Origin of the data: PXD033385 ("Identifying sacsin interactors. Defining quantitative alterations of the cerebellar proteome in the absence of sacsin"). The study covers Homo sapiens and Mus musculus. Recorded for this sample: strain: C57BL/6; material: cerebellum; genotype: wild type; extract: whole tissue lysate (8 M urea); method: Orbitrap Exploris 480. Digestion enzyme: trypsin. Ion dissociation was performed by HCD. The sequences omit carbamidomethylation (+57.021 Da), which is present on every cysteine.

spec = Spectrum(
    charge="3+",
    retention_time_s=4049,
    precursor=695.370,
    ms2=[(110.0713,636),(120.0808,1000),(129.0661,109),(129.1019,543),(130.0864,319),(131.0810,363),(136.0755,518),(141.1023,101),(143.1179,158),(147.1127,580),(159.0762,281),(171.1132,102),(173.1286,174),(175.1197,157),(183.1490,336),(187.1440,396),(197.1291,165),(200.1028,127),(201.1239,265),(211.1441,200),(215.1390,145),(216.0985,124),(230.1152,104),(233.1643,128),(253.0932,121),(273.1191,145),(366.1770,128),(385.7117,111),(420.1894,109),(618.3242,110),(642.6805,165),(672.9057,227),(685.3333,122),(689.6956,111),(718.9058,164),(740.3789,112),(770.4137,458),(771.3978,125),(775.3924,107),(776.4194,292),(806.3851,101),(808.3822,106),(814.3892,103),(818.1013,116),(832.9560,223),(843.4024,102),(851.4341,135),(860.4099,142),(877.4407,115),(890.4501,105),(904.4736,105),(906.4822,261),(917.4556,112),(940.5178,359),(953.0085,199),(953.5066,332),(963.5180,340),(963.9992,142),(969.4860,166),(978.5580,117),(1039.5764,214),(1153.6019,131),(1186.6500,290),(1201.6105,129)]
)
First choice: SANFLDHLFVGIPRPSGEK (almost certain, 99%)
Modifications: none
Calculated mass: 2083.0851 Da
Intensity explained: 60%
Backbone bonds with an ion: 12 of 18
Neutral mass: 2083.088 Da
Order taken from the database: S1-A2, H7-L8, P13-P15, S16-E18
What each peak is: imm H at 110.07; imm F at 120.08; y(1)-H2O at 129.10; y(1)-NH3 at 130.09; a(2) at 131.08; internal-GI-CO at 143.12; y(1) at 147.11; b(2) at 159.08; internal-GI at 171.11; internal-IP-CO at 183.15; internal-IP at 211.14; internal-DH at 253.09; b(3) at 273.12; internal-LDH at 366.18; y(7)²⁺ at 385.71; b(4) at 420.19; y(17)³⁺ at 642.68; p-NH3³⁺ at 689.70; y(13)²⁺ at 718.91; y(7) at 770.41; y(14)²⁺ at 776.42; b(15)²⁺ at 832.96; y(16)²⁺ at 906.48; y(9) at 940.52; y(17)²⁺ at 963.52; b(18)²⁺ at 969.49; y(10) at 1039.58; y(11) at 1186.65; b(11) at 1201.61